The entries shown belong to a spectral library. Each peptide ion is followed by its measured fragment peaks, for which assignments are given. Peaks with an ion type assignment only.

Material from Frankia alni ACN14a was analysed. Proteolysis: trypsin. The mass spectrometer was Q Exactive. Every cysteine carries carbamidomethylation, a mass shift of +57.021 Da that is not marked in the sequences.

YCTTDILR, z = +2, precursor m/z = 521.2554
74.061 3 immonium T
86.097 9 immonium L/I
133.043 4 immonium C(cam)
136.076 100 immonium Y
158.092 2 y1-NH3
175.119 18 y1
234.091 2 int(CT-CO)
262.085 2 int(CT)
271.176 3 y2-NH3
288.203 5 y2
296.107 7 a2
309.183 1 y5++
318.130 3 int(TTD)
324.101 12 b2
330.166 1 int(TDI)
350.704 2 y6-H2O++
401.287 18 y3
430.718 1 y7-H2O++
431.217 3 int(TTDI)
439.722 3 y7++
516.315 9 y4
617.362 20 y5
700.399 3 y6-H2O
718.410 65 y6
860.433 2 y7-H2O
861.420 2 y7-NH3
878.441 17 y7
Conf.: 99%

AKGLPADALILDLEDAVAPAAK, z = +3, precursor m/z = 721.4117
200.139 8 b2
201.124 19 y2-NH3
218.151 16 y2
240.135 13 b3-NH3
268.165 16 int(GLP)
284.123 11 int(PAD)
342.203 12 int(ILD)
355.161 10 int(PADA)
358.161 9 int(DLE)
370.246 9 b4
386.240 100 y4
457.277 50 y5
468.248 16 int(PADAL)
556.347 23 y6
581.331 10 b12-NH3++
627.385 22 y7
653.366 10 b7
724.402 26 b8
742.410 45 y8
837.483 48 b9
871.454 37 y9
950.568 34 b10
984.542 11 y10
1063.662 7 b11
1099.565 20 y11
1178.679 27 b12
1212.651 11 y12
Conf.: 90%

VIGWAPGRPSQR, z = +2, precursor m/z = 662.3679
112.087 13 immonium R-NH3
158.092 6 y1-NH3
159.091 38 immonium W
175.119 100 y1
185.165 67 a2
213.159 30 b2
244.107 18 int(GW)
270.181 15 b3
315.145 12 int(GWA)
390.710 16 y7-NH3++
398.216 13 int(GRPS)
399.223 30 y7++
434.742 5 y8++
487.262 35 y4
527.296 14 b5
527.781 15 y9++
556.290 25 y10++
612.835 15 y11++
653.355 11 precursor-H2O++
780.411 73 y7-NH3
797.440 18 y7
837.473 11 b8
851.440 32 y8-NH3
868.467 16 y8
1094.551 35 y10-NH3
1111.576 10 y10
1121.620 12 a11
1149.621 18 b11
Conf.: 99%

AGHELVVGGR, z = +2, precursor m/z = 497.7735
72.082 16 immonium V
86.097 25 immonium L/I
101.071 4 a2
110.072 100 immonium H
112.087 7 immonium R-NH3
158.093 6 y1-NH3
167.093 4 int(GH-CO)
175.119 27 y1
195.087 16 int(GH)
238.128 6 a3
248.114 17 b3-H2O
266.125 62 b3
272.136 8 y3-NH3
289.162 23 y3
324.130 8 int(GHE)
362.182 6 int(HEL-H2O)
367.173 11 a4
371.203 5 y4-NH3
380.191 4 int(HEL)
388.230 29 y4
395.167 36 b4
433.746 64 y8++
462.257 17 y9++
480.260 13 a5
487.298 49 y5
488.774 11 precursor-H2O++
508.251 21 b5
600.383 75 y6
607.315 10 b6
711.412 6 y7-H2O
729.426 80 y7
Conf.: 99%

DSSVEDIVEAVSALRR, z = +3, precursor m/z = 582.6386
159.113 18 int(SV-CO)
169.097 4 int(SV-H2O)
175.072 30 a2
175.119 18 y1
185.056 11 b2-H2O
185.165 2 int(IV-CO)
187.108 6 int(SV)
201.087 2 int(EA)
201.124 6 int(VE-CO)
203.064 11 b2
213.160 2 int(IV)
227.066 3 int(ED-H2O)
229.118 9 int(VE)
245.076 5 int(ED)
272.088 29 b3-H2O
290.098 5 b3
344.144 4 int(VED)
358.162 4 int(EDI)
371.155 6 b4-H2O
386.743 10 y7++
431.175 3 int(SVED)
451.264 8 y8++
457.226 3 int(VEDI)
500.799 17 y9++
557.341 32 y10++
585.347 5 y5-NH3
602.373 3 y5
614.854 41 y11++
670.370 16 y12-H2O++
679.375 100 y12++
728.910 40 y13++
755.451 4 y7-NH3
763.421 4 y14-H2O++
772.425 60 y14++
884.491 6 y8-NH3
901.526 4 y8
983.565 5 y9-NH3
1000.589 3 y9
Conf.: 99%

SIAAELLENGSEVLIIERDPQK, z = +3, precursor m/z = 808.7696
173.129 100 a2
201.123 63 b2
272.124 24 int(AAE)
272.160 46 b3
314.171 11 int(AEL)
343.199 12 b4
372.224 61 y3
385.207 17 int(IAAE)
454.229 18 b5-H2O
472.240 10 b5
643.345 26 y5
772.397 21 y6
799.428 22 y14++
854.943 9 y15-H2O++
863.953 36 y15++
864.448 62 y15++ iso1
885.479 36 y7
920.494 43 y16++
977.039 27 y17++
998.567 28 y8
1041.556 16 y18++
1077.069 15 y19++
1111.646 32 y9
1210.720 15 y10
1483.833 11 y13
Conf.: 99%